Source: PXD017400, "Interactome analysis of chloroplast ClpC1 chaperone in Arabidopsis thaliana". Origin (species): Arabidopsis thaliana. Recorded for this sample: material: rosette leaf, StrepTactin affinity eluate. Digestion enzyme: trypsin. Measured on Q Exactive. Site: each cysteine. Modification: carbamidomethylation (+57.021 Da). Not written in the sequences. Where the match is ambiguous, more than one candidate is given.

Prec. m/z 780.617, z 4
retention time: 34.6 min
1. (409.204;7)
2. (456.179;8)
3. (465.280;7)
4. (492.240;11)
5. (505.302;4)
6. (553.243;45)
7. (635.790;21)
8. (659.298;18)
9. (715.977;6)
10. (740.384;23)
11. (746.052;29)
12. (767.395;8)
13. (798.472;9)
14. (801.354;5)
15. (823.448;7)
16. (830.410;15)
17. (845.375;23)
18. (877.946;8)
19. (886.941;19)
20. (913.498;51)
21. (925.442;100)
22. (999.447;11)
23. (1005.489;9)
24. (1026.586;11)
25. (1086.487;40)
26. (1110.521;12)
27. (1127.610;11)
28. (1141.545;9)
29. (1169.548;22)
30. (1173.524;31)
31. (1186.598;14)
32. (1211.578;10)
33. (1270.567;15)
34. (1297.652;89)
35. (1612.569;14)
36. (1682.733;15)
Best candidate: LGCRGDWPNIKPPGWDPSSDTGPHPQFT
How sure: 90%
PTMs: only the fixed ones
Calculated monoisotopic mass: 3118.4356 Da
Intensity explained: 58%
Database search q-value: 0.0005
Matched peaks:
| m/z | ion |
|---|---|
| 492.24 | y4 |
| 553.24 | internal PPGWD |
| 635.79 | y12^2 |
| 659.30 | b6 |
| 845.38 | b7 |
| 925.44 | b16^2 |
| 999.45 | y9 |
| 1086.49 | y10 |
| 1169.55 | b10 |
| 1173.52 | y11 |
| 1270.57 | y12 |
| 1297.65 | b11 |